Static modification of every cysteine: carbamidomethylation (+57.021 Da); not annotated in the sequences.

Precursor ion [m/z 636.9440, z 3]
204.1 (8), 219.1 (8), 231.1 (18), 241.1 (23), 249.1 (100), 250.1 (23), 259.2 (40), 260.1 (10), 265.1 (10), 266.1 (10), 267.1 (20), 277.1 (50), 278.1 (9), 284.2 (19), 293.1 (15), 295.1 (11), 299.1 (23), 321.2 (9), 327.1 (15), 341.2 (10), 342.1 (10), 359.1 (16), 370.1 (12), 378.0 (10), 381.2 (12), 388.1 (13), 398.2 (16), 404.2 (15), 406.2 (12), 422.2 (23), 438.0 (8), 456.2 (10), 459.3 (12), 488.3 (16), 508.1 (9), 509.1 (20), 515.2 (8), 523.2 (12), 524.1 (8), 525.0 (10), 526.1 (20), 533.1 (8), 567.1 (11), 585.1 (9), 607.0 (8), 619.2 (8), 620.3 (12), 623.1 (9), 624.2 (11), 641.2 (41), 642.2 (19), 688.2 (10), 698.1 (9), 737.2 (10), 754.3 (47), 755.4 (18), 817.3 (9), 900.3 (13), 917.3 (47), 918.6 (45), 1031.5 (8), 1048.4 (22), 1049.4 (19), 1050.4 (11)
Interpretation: FEEEYYMYLDQNHK 99%
Chemical formula: C87H117N19O28S
Intensity explained: 48%
Bonds covered: 10 of 13
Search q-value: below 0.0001
From protein: ATP synthase subunit alpha (atpA, P37808)
Protein positions: 456-469
Species: Bacillus subtilis
Residues the ladder does not order: F1-E2, E4-Y5, H13-K14
Fragment assignments:
249.1: a2
267.1: y2-NH3
277.1: b2
284.2: y2
321.2: y5²⁺
381.2: y3-NH3
398.2: y3
406.2: b3
459.3: y7²⁺
509.1: y4-NH3
525.0: y8²⁺
526.1: y4
624.2: y5-NH3
641.2: y5
642.2: y5 13C
698.1: b5
754.3: y6
755.4: y6 13C
900.3: y7-NH3
917.3: y7
1031.5: y8-NH3
1048.4: y8

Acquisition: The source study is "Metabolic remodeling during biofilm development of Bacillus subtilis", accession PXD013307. Species of origin: Bacillus subtilis subsp. subtilis NCIB 3610 = ATCC 6051 = DSM 10. Sample details: strain: NCIB 3610; material: pellicle biofilm cells; time: 32 h. The proteins had been digested by trypsin. Fragmentation technique: HCD. Fragment m/z values are accurate only to about 0.5.